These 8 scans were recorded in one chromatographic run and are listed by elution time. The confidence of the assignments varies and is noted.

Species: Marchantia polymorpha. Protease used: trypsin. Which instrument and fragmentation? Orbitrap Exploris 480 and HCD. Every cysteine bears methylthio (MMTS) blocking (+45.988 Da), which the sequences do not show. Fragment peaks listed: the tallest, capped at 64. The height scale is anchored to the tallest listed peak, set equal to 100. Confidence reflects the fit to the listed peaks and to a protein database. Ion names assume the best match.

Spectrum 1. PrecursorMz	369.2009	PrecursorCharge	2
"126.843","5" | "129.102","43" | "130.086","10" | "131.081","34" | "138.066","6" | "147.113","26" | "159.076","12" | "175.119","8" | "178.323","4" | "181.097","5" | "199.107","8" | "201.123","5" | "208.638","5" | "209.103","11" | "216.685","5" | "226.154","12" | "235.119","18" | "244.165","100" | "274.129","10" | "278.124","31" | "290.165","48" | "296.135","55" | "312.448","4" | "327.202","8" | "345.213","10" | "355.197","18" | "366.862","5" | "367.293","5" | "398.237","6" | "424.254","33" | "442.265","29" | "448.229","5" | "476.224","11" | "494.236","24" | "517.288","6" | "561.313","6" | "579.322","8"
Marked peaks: 147.11 -> y_1 +K, 244.17 -> y_2 +P, 345.21 -> y_3 +T, 442.27 -> y_4 +P, 579.32 -> y_5 +H, 290.17 -> y_5++, 159.08 -> b_2 +SA, 296.14 -> b_3 +H, 494.24 -> b_5 +PT, 129.10 -> y_1-H2O, 130.09 -> y_1-NH3, 226.15 -> y_2-H2O, 327.20 -> y_3-H2O, 424.25 -> y_4-H2O, 561.31 -> y_5-H2O, 278.12 -> b_3-H2O, 476.22 -> b_5-H2O, 131.08 -> a_2, 181.10 -> internal PT-H2O, 199.11 -> internal PT, 209.10 -> internal AH, 235.12 -> internal HP
Peptide call: SAHPTPK
Match confidence: confident
Modified residues: none
Molecular formula: C32H52N10O10
Species: Marchantia polymorpha

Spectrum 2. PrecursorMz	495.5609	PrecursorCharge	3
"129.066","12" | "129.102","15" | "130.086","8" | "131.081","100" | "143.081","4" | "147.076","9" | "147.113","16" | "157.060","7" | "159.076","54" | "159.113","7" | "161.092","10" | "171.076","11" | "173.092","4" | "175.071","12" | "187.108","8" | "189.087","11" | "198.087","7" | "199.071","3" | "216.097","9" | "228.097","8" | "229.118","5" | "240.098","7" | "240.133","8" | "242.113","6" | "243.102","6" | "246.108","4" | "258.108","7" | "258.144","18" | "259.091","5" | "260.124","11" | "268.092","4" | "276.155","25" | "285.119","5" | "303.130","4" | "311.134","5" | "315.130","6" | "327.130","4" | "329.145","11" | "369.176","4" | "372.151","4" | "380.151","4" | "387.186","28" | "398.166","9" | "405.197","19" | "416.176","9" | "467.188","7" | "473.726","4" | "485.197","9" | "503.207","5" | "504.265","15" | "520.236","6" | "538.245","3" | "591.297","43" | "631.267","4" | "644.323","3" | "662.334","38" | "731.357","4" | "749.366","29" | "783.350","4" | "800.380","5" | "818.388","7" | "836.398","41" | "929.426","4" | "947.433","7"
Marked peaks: 147.11 -> y_1 +K, 276.16 -> y_2 +E, 405.20 -> y_3 +E, 504.27 -> y_4 +V, 591.30 -> y_5 +S, 662.33 -> y_6 +A, 749.37 -> y_7 +S, 836.40 -> y_8 +S, 159.08 -> b_2 +SA, 260.12 -> b_3 +T, 129.10 -> y_1-H2O, 130.09 -> y_1-NH3, 258.14 -> y_2-H2O, 387.19 -> y_3-H2O, 644.32 -> y_6-H2O, 731.36 -> y_7-H2O, 818.39 -> y_8-H2O, 947.43 -> y_9-NH3, 473.73 -> y_9-H2O++, 242.11 -> b_3-H2O, 329.15 -> b_4-H2O, 416.18 -> b_5-H2O, 503.21 -> b_6-H2O, 631.27 -> b_7-H2O, 131.08 -> a_2, 147.08 -> internal SS-CO, 157.06 -> internal SS-H2O, 159.11 -> internal SV-CO, 161.09 -> internal TS-CO, 171.08 -> internal TS-H2O, 173.09 -> internal AT, 175.07 -> internal SS, 187.11 -> internal SV, 189.09 -> internal TS, 198.09 -> internal SQ-H2O, 216.10 -> internal SQ, 228.10 -> internal SSA-H2O, 229.12 -> internal VE, 246.11 -> internal SSA, 259.09 -> internal EE, 285.12 -> internal SSQ-H2O, 303.13 -> internal SSQ
Peptide call: SATSSSQSSASVEEK
Match confidence: confident
Modified residues: none
Molecular formula: C57H97N17O29
Species: Marchantia polymorpha

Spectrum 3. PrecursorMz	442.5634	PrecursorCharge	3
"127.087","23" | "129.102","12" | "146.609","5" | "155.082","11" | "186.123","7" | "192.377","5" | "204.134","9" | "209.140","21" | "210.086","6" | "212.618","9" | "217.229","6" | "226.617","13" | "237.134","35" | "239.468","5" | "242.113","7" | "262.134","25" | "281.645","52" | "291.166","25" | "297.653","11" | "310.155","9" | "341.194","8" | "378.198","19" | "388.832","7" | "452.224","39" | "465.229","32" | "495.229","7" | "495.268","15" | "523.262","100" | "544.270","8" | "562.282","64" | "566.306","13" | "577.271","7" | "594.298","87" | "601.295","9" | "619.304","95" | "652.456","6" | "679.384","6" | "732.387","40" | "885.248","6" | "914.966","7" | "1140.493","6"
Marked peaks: 204.13 -> y_2 +GK, 291.17 -> y_3 +S, 378.20 -> y_4 +S, 465.23 -> y_5 +S, 562.28 -> y_6 +P, 281.65 -> y_6++, 619.30 -> y_7 +G, 310.16 -> y_7++, 732.39 -> y_8 +L, 237.13 -> b_2 +HV, 452.22 -> b_4 +SQ, 226.62 -> b_4++, 523.26 -> b_5 +A, 262.13 -> b_5++, 594.30 -> b_6 +A, 297.65 -> b_6++, 129.10 -> y_1-H2O, 186.12 -> y_2-H2O, 544.27 -> y_6-H2O, 601.30 -> y_7-H2O, 577.27 -> b_6-NH3, 209.14 -> a_2, 495.27 -> a_5, 566.31 -> a_6, 127.09 -> internal GP-CO, 155.08 -> internal GP, 242.11 -> internal GPS
Peptide call: HVSQAALGPSSSGK
Match confidence: confident
Modified residues: none
Molecular formula: C55H92N18O20

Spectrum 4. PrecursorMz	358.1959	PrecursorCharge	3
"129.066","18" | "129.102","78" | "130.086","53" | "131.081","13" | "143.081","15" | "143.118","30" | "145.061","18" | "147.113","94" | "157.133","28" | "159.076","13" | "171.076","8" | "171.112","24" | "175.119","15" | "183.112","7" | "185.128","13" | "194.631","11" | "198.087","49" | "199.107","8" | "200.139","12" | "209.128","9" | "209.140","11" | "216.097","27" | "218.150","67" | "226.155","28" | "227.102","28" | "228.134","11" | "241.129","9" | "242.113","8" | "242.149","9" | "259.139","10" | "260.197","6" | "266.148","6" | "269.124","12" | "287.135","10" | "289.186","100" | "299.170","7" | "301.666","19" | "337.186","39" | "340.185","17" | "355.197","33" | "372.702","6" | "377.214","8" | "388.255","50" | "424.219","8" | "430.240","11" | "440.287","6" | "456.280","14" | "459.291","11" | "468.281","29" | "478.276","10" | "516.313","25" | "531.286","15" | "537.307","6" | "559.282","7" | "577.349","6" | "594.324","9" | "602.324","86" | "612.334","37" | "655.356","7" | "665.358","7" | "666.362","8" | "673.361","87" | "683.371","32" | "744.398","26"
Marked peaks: 175.12 -> y_1 +R, 377.21 -> y_3 +TT, 531.29 -> y_5 +T(-h2o)A, 266.15 -> y_5++, 602.32 -> y_6 +A, 301.67 -> y_6++, 673.36 -> y_7 +A, 337.19 -> y_7++, 744.40 -> y_8 +A, 372.70 -> y_8++, 185.13 -> b_2 +IA, 242.15 -> b_3 +G, 259.14 -> y_2-NH3, 430.24 -> y_4-H2O, 655.36 -> y_7-H2O, 157.13 -> a_2, 198.09 -> internal AGS-H2O, 216.10 -> internal AGS, 287.14 -> internal AGSA
Peptide call: IAGSAAAT(-h2o)ATTR
Match confidence: likely
Other contenders: IAGSAAATAT(-h2o)TR, unlikely; IAGSAAATATT(-h2o)R, unlikely
Species: Marchantia polymorpha

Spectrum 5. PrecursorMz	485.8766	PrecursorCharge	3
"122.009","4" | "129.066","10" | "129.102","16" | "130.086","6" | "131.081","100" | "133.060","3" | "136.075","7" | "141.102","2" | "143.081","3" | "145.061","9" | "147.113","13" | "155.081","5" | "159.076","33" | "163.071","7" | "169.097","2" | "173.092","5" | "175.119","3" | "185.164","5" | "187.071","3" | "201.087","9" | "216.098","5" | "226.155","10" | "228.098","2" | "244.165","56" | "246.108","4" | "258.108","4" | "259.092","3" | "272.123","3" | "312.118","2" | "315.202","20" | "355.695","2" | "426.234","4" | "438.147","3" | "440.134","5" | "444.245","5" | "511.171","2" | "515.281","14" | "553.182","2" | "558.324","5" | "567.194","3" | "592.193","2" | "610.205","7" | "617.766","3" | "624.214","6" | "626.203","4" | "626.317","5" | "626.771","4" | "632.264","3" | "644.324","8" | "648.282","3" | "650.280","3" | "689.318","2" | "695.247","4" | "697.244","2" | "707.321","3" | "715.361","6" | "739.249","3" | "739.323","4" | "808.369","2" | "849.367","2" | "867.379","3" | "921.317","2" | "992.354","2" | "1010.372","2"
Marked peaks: no ion series assigned
Peptide call: none found

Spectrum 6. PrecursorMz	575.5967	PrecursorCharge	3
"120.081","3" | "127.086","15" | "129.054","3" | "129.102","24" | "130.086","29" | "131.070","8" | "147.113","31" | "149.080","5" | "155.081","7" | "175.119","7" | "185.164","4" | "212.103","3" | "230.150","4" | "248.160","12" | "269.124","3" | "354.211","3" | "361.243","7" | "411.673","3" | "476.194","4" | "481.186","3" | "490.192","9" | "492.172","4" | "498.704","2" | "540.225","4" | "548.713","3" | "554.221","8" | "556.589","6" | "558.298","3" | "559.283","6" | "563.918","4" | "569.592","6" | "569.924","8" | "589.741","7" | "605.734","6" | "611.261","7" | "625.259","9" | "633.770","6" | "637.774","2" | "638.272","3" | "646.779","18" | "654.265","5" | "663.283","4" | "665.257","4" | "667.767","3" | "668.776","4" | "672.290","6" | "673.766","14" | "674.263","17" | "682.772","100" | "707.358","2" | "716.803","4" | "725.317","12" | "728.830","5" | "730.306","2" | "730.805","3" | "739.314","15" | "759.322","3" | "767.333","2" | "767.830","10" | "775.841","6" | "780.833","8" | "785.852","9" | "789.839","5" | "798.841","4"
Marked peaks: 147.11 -> y_1 +K, 248.16 -> y_2 +T, 361.24 -> y_3 +L, 672.29 -> y_12++, 728.83 -> y_13++ +I, 785.85 -> y_14++ +N, 556.59 -> y_15+++ +P, 155.08 -> b_2 +GP, 269.12 -> b_3 +N, 129.10 -> y_1-H2O, 130.09 -> y_1-NH3, 230.15 -> y_2-H2O, 663.28 -> y_12-H2O++, 127.09 -> a_2, 569.59 -> precursor-H2O+++, 569.92 -> precursor-NH3+++
Peptide call: GPNISQQSEQAADLTK with a calcium ion in place of two protons (+37.947 Da); the site is not settled
Match confidence: possible

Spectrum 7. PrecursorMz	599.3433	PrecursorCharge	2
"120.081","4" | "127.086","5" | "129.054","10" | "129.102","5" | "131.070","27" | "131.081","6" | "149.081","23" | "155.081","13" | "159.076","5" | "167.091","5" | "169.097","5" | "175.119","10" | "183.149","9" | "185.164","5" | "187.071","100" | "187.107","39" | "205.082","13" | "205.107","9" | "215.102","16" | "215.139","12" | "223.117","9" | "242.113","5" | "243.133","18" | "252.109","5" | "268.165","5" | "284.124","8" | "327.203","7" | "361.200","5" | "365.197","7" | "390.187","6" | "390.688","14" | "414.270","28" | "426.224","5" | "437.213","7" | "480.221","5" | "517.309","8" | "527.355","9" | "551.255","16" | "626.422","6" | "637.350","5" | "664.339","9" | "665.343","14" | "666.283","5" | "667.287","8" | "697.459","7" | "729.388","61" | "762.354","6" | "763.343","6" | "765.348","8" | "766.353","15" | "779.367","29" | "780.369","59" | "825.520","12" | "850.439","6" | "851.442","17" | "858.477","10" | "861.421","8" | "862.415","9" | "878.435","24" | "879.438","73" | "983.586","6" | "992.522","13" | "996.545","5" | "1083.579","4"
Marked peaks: 414.27 -> y_4, 527.36 -> y_5 +L, 626.42 -> y_6 +V, 697.46 -> y_7 +A, 825.52 -> y_9 +GA, 983.59 -> y_11 +SA, 215.10 -> b_2 +DV, 129.10 -> y_1-H2O, 284.12 -> b_3-H2O, 187.11 -> a_2
Peptide call: DVSAGAAVLPAVK
Match confidence: probable
Modified residues: none
Molecular formula: C53H92N14O17
Species: Marchantia polymorpha

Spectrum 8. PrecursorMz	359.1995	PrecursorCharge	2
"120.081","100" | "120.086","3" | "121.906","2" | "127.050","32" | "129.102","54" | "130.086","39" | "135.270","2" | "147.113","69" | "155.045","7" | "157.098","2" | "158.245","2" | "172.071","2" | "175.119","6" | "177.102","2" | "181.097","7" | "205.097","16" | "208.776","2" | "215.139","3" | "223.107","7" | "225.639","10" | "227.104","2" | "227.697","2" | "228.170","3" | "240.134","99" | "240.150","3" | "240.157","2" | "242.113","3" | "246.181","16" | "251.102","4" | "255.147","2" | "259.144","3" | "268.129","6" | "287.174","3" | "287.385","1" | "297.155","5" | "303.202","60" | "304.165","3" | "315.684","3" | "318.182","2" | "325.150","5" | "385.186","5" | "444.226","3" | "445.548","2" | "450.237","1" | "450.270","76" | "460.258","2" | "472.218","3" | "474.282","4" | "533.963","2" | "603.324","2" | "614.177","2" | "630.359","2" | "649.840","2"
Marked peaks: 147.11 -> y_1 +K, 246.18 -> y_2 +V, 303.20 -> y_3 +G, 450.27 -> y_4 +F, 225.64 -> y_4++, 155.05 -> b_2 +D(-h2o)G, 268.13 -> b_3 +L, 472.22 -> b_5 +FG, 129.10 -> y_1-H2O, 130.09 -> y_1-NH3, 228.17 -> y_2-H2O, 127.05 -> a_2, 240.13 -> a_3, 444.23 -> a_5, 157.10 -> internal GV, 177.10 -> internal FG-CO, 205.10 -> internal FG, 304.17 -> internal FGV, 318.18 -> internal GLF, 120.08 -> immonium F
Peptide call: D(-h2o)GLFGVK
Match confidence: probable
Modified residues: dehydration on D1
Molecular formula: C34H52N8O9